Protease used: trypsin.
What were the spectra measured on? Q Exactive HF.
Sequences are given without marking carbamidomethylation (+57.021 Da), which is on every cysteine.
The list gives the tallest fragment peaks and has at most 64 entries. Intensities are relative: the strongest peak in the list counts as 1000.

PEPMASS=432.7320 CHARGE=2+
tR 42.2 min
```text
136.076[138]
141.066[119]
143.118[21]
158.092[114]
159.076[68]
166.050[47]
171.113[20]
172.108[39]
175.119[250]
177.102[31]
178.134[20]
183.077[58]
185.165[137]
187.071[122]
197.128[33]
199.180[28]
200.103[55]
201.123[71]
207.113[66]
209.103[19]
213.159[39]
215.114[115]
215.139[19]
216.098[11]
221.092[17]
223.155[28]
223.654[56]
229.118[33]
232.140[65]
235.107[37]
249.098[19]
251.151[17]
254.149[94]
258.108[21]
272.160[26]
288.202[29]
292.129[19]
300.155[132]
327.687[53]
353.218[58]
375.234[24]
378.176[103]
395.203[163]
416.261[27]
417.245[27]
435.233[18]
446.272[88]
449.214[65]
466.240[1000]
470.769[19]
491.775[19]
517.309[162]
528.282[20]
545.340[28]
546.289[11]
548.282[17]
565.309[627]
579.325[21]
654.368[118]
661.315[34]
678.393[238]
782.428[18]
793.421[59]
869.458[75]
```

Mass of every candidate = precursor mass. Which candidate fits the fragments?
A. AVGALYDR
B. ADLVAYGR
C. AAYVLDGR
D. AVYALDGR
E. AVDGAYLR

B fits best.

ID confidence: 99%
What each peak is: {"imm Y": 136.076, "int. VA-28": 143.118, "y1-17": 158.092, "a2": 159.076, "int. VA": 171.113, "y1": 175.119, "int. LV-28": 185.165, "b2": 187.071, "int. DL-28": 201.123, "int. AY-28": 207.113, "int. LV": 213.159, "y2-17": 215.114, "int. YG": 221.092, "int. DL": 229.118, "y2": 232.140, "int. AY": 235.107, "a3": 272.160, "int. AYG": 292.129, "b3": 300.155, "y3-17": 378.176, "y3": 395.203, "y4-17": 449.214, "y4": 466.240, "y5-17": 548.282, "y5": 565.309, "y6": 678.393, "y7": 793.421}
Another precursor seems to contribute: AQLLSQHAASIR [z=3] - b2 200.103, y2 288.202, y3 375.234, y4 446.272, y5 517.309, y6 654.368, y7 782.428, y8 869.458